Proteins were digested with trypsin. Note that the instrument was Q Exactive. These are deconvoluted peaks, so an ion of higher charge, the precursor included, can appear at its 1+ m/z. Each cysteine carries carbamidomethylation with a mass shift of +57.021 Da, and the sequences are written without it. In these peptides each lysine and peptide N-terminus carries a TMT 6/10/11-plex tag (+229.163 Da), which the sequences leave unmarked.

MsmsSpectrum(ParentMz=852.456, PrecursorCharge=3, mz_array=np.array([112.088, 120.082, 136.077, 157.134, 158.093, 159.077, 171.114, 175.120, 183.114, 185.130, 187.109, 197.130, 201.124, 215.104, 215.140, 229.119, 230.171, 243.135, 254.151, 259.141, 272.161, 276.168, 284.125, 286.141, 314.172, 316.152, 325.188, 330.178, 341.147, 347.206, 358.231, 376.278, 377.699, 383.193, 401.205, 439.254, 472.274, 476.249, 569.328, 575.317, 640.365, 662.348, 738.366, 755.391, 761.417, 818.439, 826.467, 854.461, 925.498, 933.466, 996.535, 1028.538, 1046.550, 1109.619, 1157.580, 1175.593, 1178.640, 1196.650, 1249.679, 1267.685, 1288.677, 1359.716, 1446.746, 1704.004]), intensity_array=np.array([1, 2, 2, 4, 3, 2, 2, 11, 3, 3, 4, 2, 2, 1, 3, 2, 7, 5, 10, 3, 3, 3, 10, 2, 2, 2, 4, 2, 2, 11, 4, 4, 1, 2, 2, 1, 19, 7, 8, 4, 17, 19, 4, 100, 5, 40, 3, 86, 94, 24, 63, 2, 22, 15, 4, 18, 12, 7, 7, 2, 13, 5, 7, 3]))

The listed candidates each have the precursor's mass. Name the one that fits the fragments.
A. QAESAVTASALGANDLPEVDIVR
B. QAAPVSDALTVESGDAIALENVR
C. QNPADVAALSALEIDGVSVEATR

C fits best.

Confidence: near certain, 99%
Labelled peaks: 175.120 y1, 276.168 y2, 347.206 y3, 476.249 y4, 575.317 y5, 662.348 y6, 761.417 y7, 818.439 y8, 933.466 y9, 1046.550 y10, 1175.593 y11, 1288.677 y12, 1359.716 y13, 1446.746 y14, 358.231 b1, 472.274 b2, 569.328 b3, 640.365 b4, 755.391 b5, 854.461 b6, 925.498 b7, 996.535 b8, 1109.619 b9, 1196.650 b10, 1267.685 b11, 158.093 y1-NH3, 259.141 y2-NH3, 330.178 y3-NH3, 1028.538 y10-H2O, 1157.580 y11-H2O, 738.366 b5-NH3, 1178.640 b10-H2O, 1249.679 b11-H2O, 826.467 a6, 157.134 int AL-CO, 159.077 int SA, 171.114 int VA, 183.114 int LS-H2O, 185.130 int AL, 187.109 int VS, 201.124 int LS, 215.104 int DV, 215.140 int LE-CO, 229.119 int ID, 243.135 int LE, 254.151 int ALS-H2O, 272.161 int ALS, 284.125 int PAD, 286.141 int ADV, 314.172 int ALE, 316.152 int SVE, 383.193 int PADV, 401.205 int SALE, 112.088 immonium R-NH3, 230.171 tag ion